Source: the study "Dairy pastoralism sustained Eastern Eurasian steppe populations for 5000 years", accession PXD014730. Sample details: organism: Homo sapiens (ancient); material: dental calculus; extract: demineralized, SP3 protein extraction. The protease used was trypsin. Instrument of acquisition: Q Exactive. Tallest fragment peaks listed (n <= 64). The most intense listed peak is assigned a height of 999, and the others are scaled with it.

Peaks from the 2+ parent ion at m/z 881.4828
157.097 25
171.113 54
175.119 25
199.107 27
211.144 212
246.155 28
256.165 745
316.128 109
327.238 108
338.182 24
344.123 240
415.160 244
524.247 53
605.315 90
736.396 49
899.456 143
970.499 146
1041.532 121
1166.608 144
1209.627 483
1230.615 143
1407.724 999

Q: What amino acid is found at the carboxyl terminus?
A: Arginine, R.

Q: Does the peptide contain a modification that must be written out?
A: The answer is no.

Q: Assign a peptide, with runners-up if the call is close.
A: VGVVPTPAAAYLVGEYR [99%]

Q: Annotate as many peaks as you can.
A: [(1407.724, "y13"), (256.165, "b3"), (1209.627, "y11"), (970.499, "y8"), (899.456, "y7"), (1041.532, "y9"), (605.315, "y11²⁺"), (171.113, "PT-CO internal"), (524.247, "y4"), (736.396, "y6"), (199.107, "PT internal"), (175.119, "y1"), (157.097, "b2"), (338.182, "y2")]

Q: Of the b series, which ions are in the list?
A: b2 and b3.